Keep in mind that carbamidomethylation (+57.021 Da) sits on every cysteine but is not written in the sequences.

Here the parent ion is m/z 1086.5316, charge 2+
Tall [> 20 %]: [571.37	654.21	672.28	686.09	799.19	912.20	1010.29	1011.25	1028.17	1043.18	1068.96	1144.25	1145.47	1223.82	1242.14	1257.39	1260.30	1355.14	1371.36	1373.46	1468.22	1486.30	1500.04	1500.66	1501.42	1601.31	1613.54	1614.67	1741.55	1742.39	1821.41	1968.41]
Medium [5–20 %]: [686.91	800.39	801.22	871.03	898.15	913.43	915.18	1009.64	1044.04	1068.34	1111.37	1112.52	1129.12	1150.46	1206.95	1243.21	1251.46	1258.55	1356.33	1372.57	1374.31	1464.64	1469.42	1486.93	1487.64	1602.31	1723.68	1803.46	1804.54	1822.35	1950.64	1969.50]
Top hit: ESDVQIENLTMLLDGYFGK [0.99]
Mods: none; Chemical formula: C96H150N22O33S; Error: +1.4 ppm; Share of listed intensity explained: 68%; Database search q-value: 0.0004; Source protein: Formate acetyltransferase (C8U37_10680, A0A2T5IM95)
Peak annotations:
ion	m/z
y(6)	686.09
y(7)	799.19
y(8)	912.20
y(9)	1043.18
y(10)	1144.25
y(11)	1257.39
y(12)	1371.36
y(13)	1500.66
y(14)	1613.54
y(15)	1741.55
b(6)	672.28
b(7)	801.22
b(8)	915.18
b(9)	1028.17
b(10)	1129.12
b(11)	1260.30
b(12)	1373.46
b(13)	1486.30
b(14)	1601.31
b(16)	1821.41
y(15)-18	1723.68
b(8)-17	898.15
b(9)-18	1010.29
b(9)-17	1011.25
b(10)-18	1111.37
b(16)-18	1803.46
b(16)-17	1804.54
b(17)-18	1950.64
y(6) M+1	686.91
y(7) M+1	800.39
y(9) M+1	1044.04
b(10)-18 M+1	1112.52
y(11) M+1	1258.55
b(12) M+1	1374.31
b(14) M+1	1602.31
y(14) M+1	1614.67
y(15) M+1	1742.39
b(16) M+1	1822.35

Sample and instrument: The sample under study is from Trichococcus patagoniensis. The sample: strain: DSM 18806T; material: cells; treatment: growth at 30 °C; extract: French press lysate, in-gel tryptic digest; fraction: gel slice a. For digestion, trypsin was used. Measured on LTQ Orbitrap (CID). Low-resolution MS/MS; allow 0.5 m/z on fragment masses.